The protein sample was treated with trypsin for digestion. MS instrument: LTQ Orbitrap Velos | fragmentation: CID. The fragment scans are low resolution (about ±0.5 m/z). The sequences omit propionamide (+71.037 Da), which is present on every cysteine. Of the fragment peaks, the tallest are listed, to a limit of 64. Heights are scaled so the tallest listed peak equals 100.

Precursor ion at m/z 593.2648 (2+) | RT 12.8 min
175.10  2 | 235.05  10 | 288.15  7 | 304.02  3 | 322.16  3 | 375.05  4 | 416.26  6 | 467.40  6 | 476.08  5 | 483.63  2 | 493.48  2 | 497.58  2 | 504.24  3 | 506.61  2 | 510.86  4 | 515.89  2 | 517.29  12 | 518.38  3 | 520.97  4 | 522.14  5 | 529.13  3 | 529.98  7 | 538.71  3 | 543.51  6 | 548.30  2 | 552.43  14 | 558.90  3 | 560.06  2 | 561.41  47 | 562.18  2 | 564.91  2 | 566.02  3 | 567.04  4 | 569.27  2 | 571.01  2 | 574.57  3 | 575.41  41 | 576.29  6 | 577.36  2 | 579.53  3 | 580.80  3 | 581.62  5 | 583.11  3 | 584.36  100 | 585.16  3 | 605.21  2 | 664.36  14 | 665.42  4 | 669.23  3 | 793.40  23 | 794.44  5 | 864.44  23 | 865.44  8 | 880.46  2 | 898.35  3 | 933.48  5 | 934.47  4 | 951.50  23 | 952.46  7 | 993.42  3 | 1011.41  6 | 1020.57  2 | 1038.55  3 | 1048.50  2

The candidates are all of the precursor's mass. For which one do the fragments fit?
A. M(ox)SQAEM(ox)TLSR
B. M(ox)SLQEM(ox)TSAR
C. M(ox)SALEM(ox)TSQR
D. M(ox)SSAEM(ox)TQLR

Answer: D
Counting the matched b and y ions gives 7 for A, 8 for B, 8 for C and 16 for D.

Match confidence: 99%
Annotation:
- 175.10: y1
- 235.05: b2
- 288.15: y2
- 304.02: b3-H2O
- 322.16: b3
- 375.05: b4-H2O
- 416.26: y3
- 504.24: b5-H2O
- 517.29: y4
- 518.38: y4 isotope
- 522.14: b5
- 584.36: parent-H2O^2
- 664.36: y5
- 665.42: y5 isotope
- 669.23: b6
- 793.40: y6
- 794.44: y6 isotope
- 864.44: y7
- 865.44: y7 isotope
- 898.35: b8
- 933.48: y8-H2O
- 951.50: y8
- 952.46: y8 isotope
- 993.42: b9-H2O
- 1011.41: b9
- 1020.57: y9-H2O
- 1038.55: y9